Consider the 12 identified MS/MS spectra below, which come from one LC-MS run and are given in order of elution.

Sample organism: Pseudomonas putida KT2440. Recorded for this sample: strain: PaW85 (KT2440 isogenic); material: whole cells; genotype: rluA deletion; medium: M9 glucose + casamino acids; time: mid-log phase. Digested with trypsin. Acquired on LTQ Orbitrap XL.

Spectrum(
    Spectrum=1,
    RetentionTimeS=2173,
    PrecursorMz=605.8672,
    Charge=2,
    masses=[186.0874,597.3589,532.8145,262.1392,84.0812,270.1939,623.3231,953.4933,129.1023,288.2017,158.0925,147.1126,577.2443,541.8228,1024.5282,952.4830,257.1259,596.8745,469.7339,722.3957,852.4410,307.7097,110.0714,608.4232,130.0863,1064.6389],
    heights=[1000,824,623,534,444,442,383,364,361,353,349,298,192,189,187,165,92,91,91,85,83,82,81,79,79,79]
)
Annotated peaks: 147.1126 y1, 262.1392 y2, 270.1939 b2, 608.4232 b5, 532.8145 b9++, 129.1023 y1-H2O, 130.0863 y1-NH3, 597.3589 p-NH3++, 84.0812 immonium K-NH3
Sequence: RIPLKQNVDK (fairly confident)

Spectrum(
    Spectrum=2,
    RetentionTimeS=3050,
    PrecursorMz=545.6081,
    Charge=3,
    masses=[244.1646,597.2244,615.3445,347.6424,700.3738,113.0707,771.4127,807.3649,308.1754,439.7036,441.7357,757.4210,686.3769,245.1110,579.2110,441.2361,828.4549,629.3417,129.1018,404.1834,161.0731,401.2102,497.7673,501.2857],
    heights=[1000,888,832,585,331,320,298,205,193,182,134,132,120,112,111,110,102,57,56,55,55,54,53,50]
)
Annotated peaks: 615.3445 y6, 308.1754 y6++, 686.3769 y7, 757.4210 y8, 828.4549 y9, 597.2244 b6, 347.6424 b7++, 807.3649 b8, 404.1834 b8++, 439.7036 b9++, 129.1018 y1-H2O, 579.2110 b6-H2O
Sequence: HEGDSAPLAAAPAQTAK (fairly confident)

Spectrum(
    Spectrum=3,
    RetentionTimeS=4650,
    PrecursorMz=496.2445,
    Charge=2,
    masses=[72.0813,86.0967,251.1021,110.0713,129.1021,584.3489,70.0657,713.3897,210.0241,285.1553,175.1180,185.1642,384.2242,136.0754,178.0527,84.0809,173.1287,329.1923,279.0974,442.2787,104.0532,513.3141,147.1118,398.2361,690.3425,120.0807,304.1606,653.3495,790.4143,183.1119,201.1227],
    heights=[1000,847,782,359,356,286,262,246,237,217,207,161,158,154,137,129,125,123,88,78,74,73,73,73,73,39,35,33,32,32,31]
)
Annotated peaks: 175.1180 y1, 329.1923 y3, 442.2787 y4, 513.3141 y5, 584.3489 y6, 713.3897 y7, 279.0974 b2, 251.1021 a2, 70.0657 immonium P, 86.0967 immonium L/I, 136.0754 immonium Y
Sequence: DYEAAIGPR (confident)

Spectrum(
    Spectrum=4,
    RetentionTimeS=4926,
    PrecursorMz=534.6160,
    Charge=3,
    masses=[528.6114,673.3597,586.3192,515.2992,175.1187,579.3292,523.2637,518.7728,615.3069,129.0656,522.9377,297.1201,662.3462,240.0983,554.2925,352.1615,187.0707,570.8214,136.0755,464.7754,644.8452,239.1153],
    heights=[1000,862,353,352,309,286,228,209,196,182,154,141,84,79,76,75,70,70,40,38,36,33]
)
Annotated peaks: 175.1187 y1, 464.7754 y7++, 515.2992 y8++, 579.3292 y9++, 644.8452 y10++, 673.3597 y11++, 570.8214 y9-NH3++, 239.1153 b2-H2O, 240.0983 b2-NH3, 297.1201 b3-NH3, 528.6114 p-H2O+++
Sequence: QQGMQTHFTVLRR (confident)

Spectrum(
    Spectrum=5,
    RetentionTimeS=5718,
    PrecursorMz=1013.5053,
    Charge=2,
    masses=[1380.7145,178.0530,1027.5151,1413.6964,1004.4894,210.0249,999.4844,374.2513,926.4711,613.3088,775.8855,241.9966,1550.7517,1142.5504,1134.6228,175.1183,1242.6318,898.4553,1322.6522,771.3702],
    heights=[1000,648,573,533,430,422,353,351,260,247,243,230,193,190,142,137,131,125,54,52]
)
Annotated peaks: 175.1183 y1, 374.2513 y3, 926.4711 y8, 1027.5151 y9, 1142.5504 y10, 1413.6964 y13, 1550.7517 y14, 775.8855 y14++, 613.3088 b6, 771.3702 b8, 999.4844 b10, 1004.4894 p-H2O++
Sequence: AAVSFHGTLDTPNPEDAKR (fairly confident)

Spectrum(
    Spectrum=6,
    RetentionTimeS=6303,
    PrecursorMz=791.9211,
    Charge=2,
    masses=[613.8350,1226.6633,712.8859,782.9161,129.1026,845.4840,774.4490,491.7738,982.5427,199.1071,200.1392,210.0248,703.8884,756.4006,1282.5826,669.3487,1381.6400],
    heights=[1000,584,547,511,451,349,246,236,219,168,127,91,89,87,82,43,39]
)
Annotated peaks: 774.4490 y7, 845.4840 y8, 982.5427 y9, 491.7738 y9++, 1226.6633 y11, 613.8350 y11++, 712.8859 y13++, 756.4006 y14++, 782.9161 p-H2O++, 199.1071 internal PT
Sequence: ASPTPFHATASLVQR (fairly confident)

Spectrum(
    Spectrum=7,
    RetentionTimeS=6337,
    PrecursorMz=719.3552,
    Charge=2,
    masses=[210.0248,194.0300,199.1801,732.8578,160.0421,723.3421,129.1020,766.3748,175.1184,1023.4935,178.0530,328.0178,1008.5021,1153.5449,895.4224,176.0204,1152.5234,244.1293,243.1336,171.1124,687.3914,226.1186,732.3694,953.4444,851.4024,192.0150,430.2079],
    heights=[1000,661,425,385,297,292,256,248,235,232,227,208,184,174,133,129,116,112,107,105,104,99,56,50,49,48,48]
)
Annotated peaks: 175.1184 y1, 766.3748 y6, 895.4224 y7, 1008.5021 y8, 244.1293 b2, 430.2079 b3, 226.1186 b2-H2O
Sequence: DKWIEPYTETR (confident)

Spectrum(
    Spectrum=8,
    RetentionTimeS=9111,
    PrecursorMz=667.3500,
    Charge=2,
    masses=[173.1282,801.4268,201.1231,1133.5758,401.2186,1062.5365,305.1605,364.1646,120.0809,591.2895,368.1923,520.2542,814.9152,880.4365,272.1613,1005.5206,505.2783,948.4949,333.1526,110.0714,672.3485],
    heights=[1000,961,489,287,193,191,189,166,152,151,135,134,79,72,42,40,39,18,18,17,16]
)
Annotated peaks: 364.1646 y3, 520.2542 y5, 591.2895 y6, 801.4268 y8, 401.2186 y8++, 948.4949 y9, 1005.5206 y10, 1062.5365 y11, 1133.5758 y12, 201.1231 b2, 272.1613 b3, 368.1923 b5-H2O, 173.1282 a2, 333.1526 internal AGGF, 120.0809 immonium F
Sequence: SIAGGFPLAGVC[Carbamidomethyl]GK (confident)

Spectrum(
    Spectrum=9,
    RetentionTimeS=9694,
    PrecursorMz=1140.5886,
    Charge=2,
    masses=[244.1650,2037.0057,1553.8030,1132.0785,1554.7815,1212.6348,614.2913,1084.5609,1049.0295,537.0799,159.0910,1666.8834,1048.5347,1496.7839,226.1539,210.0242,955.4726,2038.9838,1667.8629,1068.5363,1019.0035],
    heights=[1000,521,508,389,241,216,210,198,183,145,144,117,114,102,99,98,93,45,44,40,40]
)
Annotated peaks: 244.1650 y2, 1084.5609 y10, 1212.6348 y11, 1496.7839 y14, 1553.8030 y15, 1666.8834 y16, 1048.5347 y19++, 614.2913 b5, 955.4726 b9, 1068.5363 b10, 2037.0057 b19, 1019.0035 b19++, 226.1539 y2-H2O, 1132.0785 p-NH3++, 159.0910 immonium W, 1049.0295 y19++ isotope
Sequence: AIWNELGGNIQGGDRIENVPK (fairly confident)

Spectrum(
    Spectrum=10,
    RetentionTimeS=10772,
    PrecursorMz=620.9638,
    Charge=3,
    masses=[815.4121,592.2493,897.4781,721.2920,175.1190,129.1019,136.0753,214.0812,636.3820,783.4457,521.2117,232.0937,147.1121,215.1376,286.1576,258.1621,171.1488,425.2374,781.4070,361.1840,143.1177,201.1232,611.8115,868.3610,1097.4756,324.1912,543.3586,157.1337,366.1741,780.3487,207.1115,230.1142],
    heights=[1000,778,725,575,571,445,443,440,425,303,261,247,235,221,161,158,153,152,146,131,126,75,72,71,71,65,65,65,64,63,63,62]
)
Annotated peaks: 175.1190 y1, 361.1840 y3, 521.2117 y4, 592.2493 y5, 721.2920 y6, 868.3610 y7, 1097.4756 y10, 286.1576 b2, 258.1621 a2, 230.1142 internal AAS, 366.1741 internal IDH
Sequence: VWIDHLAASFEAC[Carbamidomethyl]GER (confident)

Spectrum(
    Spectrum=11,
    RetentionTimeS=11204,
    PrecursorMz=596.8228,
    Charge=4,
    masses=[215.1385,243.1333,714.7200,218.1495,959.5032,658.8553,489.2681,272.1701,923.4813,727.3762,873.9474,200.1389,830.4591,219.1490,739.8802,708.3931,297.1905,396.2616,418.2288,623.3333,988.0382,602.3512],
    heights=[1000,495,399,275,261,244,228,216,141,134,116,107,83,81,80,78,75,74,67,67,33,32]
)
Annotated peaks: 218.1495 y2, 418.2288 y4, 489.2681 y5, 602.3512 y6, 830.4591 y8, 959.5032 y9, 623.3333 y12++, 658.8553 y13++, 708.3931 y14++, 873.9474 y17++, 923.4813 y18++, 714.7200 y21+++, 243.1333 b2, 200.1389 y2-H2O, 215.1385 a2, 297.1905 internal PAK, 396.2616 internal PAKV
Sequence: IEPAKVEAMVAASKEDLLAAEAK (confident)

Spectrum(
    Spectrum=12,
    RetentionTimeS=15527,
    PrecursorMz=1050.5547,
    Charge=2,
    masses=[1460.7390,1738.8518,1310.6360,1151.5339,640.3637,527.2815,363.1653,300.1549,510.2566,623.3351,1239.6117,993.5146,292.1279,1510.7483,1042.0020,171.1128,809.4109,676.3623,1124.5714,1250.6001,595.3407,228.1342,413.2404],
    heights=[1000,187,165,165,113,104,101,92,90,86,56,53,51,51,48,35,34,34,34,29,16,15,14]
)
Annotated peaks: 676.3623 y6, 1151.5339 y11, 1250.6001 y12, 1460.7390 y14, 171.1128 b2, 300.1549 b3, 413.2404 b4, 527.2815 b5, 640.3637 b6, 510.2566 b5-NH3, 623.3351 b6-NH3, 228.1342 internal LN
Sequence: GIELNIPLVSAAMDTVTEAR (fairly confident)